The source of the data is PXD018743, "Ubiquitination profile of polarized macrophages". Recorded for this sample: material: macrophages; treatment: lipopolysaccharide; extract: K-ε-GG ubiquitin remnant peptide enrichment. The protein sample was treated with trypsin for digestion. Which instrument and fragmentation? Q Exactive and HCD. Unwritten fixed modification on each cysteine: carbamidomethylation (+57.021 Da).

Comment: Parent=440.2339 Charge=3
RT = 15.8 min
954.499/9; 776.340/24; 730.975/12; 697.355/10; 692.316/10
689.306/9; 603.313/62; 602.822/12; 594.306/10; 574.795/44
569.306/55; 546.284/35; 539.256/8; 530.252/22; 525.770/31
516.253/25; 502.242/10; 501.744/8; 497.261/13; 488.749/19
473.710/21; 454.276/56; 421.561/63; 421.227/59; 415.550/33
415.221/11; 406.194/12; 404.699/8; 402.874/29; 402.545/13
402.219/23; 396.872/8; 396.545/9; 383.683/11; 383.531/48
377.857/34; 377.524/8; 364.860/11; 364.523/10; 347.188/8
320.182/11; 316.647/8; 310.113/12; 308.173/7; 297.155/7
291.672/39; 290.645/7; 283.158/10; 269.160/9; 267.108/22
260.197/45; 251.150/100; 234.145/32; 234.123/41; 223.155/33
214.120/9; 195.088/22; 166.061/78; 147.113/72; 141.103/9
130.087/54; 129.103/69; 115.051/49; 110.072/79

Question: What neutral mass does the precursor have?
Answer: Computed: 1317.680 Da. Method: (m/z − 1.00728) × 3.

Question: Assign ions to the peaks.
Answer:
y1 147.113
y2 260.197
y4 454.276
y5 569.306
y6 697.355
y9^2 603.313
b2 251.150
b8^2 530.252
y1-H2O 129.103
y1-NH3 130.087
y8-H2O^2 525.770
y9-H2O^2 594.306
a2 223.155
internal GHI 308.173
internal DGH 310.113
imm H 110.072

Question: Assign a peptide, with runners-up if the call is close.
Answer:
1. IHEK[+114.0429]QDGHIK (0.99)